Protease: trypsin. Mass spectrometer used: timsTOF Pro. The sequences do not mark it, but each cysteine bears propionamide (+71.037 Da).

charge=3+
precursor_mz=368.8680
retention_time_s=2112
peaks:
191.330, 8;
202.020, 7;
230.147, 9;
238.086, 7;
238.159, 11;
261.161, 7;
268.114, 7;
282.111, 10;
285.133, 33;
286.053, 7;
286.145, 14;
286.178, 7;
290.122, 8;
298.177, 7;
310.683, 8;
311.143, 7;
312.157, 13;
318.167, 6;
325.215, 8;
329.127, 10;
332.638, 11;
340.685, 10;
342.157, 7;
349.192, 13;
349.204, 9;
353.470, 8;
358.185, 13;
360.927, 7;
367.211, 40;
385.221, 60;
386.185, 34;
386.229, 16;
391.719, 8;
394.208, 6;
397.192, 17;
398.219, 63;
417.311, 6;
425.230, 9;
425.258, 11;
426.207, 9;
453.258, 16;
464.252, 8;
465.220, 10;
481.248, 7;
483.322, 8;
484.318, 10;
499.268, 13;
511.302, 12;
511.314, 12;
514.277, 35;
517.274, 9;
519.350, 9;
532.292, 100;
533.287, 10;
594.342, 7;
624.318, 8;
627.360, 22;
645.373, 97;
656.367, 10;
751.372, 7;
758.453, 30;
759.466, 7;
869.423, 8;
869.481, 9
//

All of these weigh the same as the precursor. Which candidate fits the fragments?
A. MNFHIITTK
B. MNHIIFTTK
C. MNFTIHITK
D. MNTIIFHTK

D

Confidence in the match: almost certain, 99%
Assigned peaks: y3 = 385.221, y4 = 532.292, y5 = 645.373, y6 = 758.453, y2-H2O = 230.147, y3-H2O = 367.211, y4-H2O = 514.277, y5-H2O = 627.360, b3-H2O = 329.127, int FHT = 386.185, int IFH = 398.219, int IFHT = 499.268, int IIFH = 511.302